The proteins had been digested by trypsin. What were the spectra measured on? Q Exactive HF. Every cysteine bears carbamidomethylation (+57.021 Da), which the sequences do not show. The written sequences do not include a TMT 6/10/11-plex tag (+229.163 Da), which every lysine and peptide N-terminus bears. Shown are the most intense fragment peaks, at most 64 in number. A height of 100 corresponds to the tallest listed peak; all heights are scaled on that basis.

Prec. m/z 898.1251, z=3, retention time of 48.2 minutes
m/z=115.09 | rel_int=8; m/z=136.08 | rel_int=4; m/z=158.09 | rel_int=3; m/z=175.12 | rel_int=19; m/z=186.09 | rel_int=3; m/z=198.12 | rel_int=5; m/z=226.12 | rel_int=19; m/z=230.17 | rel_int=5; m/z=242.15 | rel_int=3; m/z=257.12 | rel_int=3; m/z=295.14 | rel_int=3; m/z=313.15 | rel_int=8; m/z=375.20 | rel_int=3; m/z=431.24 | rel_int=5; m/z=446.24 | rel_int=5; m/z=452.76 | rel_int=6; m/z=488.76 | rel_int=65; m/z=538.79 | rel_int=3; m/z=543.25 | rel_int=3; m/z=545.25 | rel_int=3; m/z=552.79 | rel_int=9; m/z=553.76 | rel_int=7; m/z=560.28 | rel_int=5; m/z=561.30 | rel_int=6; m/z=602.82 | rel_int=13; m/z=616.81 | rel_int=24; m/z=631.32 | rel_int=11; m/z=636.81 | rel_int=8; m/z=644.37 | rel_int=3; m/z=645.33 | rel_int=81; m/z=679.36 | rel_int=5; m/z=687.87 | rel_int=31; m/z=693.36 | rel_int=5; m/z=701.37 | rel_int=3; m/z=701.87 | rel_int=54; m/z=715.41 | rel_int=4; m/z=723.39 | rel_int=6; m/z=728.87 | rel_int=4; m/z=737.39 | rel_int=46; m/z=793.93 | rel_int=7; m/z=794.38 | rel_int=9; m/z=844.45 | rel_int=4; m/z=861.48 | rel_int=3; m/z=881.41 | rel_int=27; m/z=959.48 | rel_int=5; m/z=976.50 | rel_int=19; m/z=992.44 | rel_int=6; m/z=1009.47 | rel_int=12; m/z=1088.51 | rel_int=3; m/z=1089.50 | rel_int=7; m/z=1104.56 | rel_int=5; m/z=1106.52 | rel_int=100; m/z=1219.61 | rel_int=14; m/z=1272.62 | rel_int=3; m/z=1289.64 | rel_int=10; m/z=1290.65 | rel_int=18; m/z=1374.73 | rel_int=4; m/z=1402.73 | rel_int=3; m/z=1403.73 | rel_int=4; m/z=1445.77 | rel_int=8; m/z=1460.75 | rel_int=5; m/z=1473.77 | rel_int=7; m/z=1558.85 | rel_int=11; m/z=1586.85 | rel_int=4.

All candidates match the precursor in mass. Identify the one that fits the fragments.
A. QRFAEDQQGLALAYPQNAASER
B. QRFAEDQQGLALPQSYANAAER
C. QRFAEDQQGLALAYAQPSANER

B fits best.

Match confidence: 99%
Fragment assignments: 136.08 = Y immonium | 158.09 = y1-17 | 175.12 = y1 | 186.09 = internal-QG | 198.12 = internal-PQ-28 | 226.12 = internal-PQ | 230.17 = tag ion | 242.15 = internal-GLA | 257.12 = internal-QQ | 295.14 = internal-PQS-18 | 313.15 = internal-PQS | 375.20 = y3 | 431.24 = b5^2 | 446.24 = y4 | 488.76 = b6^2 | 543.25 = y5-17 | 545.25 = y10-17^2 | 552.79 = b7^2 | 553.76 = y10^2 | 560.28 = y5 | 616.81 = b8^2 | 631.32 = y6 | 636.81 = b9-17^2 | 644.37 = b3-17 | 645.33 = b9^2 | 693.36 = b10-17^2 | 701.87 = b10^2 | 715.41 = b4-17 | 728.87 = b11-17^2 | 737.39 = b11^2 | 793.93 = b12^2 | 794.38 = y7 | 844.45 = b5-17 | 861.48 = b5 | 881.41 = y8 | 959.48 = b6-17 | 976.50 = b6 | 992.44 = y9-17 | 1009.47 = y9 | 1088.51 = y10-18 | 1089.50 = y10-17 | 1104.56 = b7 | 1106.52 = y10 | 1219.61 = y11 | 1272.62 = b9-17 | 1289.64 = b9 | 1290.65 = y12 | 1374.73 = a10 | 1402.73 = b10 | 1403.73 = y13 | 1445.77 = a11 | 1460.75 = y14 | 1473.77 = b11 | 1558.85 = a12 | 1586.85 = b12